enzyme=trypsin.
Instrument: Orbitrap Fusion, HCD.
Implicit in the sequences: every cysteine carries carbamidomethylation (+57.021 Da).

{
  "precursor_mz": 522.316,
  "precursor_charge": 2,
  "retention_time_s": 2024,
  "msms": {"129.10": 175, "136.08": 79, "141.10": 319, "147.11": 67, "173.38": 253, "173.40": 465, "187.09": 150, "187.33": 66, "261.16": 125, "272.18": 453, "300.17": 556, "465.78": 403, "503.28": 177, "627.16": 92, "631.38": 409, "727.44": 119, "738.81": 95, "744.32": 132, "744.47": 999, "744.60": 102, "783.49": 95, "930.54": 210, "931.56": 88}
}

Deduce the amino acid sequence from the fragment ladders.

Precursor (2+) at m/z 522.316: neutral mass 1042.617 Da.

The y series goes from the C-terminus, and its starting value is water plus a proton (19.018):
y1 147.11: +128.09 = K
y2 261.16: +114.05 = N
y4 503.28: +242.12 = a gap that could be E + L/I, or K + N, or N + Q
y5 631.38: +128.10 = K
y6 744.47: +113.09 = L/I
y7 930.54: +186.07 = W
The last y ion falls 113.08 short of MH+, which corresponds to L/I

b ladder from the N-terminus, baseline proton = 1.007:
b2 300.17: +299.16 = a gap that could be L/I + W
b? 783.49: +483.32 = a stretch of undetermined residues
What remains between the final b ion and the whole peptide (MH+, less water)? 242.12 = a gap that could be E + L/I, or K + N

Combined: LWLK{242.12}NK. These steps give only the mass of each gap. Read L as L or I.

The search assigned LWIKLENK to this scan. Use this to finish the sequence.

The gap of 242.12 is LE, calculated 242.127.
Peptide mass: 1042.618 Da (calculated).

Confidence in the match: 99%
Interpreted peaks: 129.10 -> y1-18; 147.11 -> y1; 261.16 -> y2; 272.18 -> a2; 300.17 -> b2; 465.78 -> y7^2+; 503.28 -> y4; 631.38 -> y5; 727.44 -> y6-17; 744.47 -> y6; 783.49 -> b6; 930.54 -> y7